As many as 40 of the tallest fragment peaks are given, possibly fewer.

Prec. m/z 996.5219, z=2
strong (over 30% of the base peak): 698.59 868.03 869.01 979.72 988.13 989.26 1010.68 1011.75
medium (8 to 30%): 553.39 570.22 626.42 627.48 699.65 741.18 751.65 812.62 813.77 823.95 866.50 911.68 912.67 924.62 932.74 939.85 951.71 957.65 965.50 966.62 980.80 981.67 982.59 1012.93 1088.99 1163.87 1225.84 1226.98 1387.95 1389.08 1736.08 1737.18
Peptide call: QEPSYYDVVVNPIDLLK
Probability correct: 0.90
Alternatives: none
PTMs: none | Calculated mass: 1991.0252 Da | Error: +2.1 ppm | Matched intensity: 25% | Bonds covered: 7 of 16 | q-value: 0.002 | Neutral mass: 1991.029 Da
Annotation: 868.03 y(15)(2+) | 698.59 y(6) | 1010.68 y(9) | 812.62 y(7) | 699.65 y(6)+i | 982.59 b(8) | 911.68 y(8) | 866.50 b(7)-NH3 | 965.50 b(8)-NH3 | 932.74 y(16)(2+) | 1387.95 y(12)

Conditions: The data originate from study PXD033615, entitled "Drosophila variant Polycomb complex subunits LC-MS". Sampled organism(s): Drosophila melanogaster. Digestion protease: trypsin. Fragmented using CID. Expect fragment mass errors of up to 0.5 m/z.